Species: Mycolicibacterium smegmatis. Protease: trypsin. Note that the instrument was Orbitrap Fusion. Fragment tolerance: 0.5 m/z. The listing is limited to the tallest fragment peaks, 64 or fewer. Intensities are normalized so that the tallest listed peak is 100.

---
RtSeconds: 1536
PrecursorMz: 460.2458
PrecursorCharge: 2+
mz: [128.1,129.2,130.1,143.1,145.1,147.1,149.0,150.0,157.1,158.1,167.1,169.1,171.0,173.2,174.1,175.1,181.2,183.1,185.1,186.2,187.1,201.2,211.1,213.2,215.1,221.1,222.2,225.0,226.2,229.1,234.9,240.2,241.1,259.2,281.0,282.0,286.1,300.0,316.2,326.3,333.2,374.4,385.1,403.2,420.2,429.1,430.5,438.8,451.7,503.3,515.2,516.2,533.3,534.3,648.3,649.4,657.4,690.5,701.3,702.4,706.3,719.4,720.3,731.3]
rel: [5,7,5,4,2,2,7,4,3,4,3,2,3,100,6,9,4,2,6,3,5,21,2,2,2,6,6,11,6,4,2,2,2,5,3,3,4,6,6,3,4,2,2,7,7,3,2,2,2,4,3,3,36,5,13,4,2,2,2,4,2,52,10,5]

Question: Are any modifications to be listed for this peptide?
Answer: Modifications to report: none.

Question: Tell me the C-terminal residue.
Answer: R, that is, arginine.

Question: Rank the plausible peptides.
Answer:
  TVADLSGTR | almost certain

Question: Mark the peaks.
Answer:
y1	175.1
y3	333.2
y4	420.2
y5	533.3
y6	648.3
y7	719.4
b2	201.2
y1-H2O	157.1
y1-NH3	158.1
y5-H2O	515.2
b2-H2O	183.1
a2	173.2
y5 iso1	534.3
y6 iso1	649.4
y7 iso1	720.3

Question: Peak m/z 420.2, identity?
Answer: m/z 420.2 is assigned as y4, that is, the last 4 residues (SGTR), charge 1+.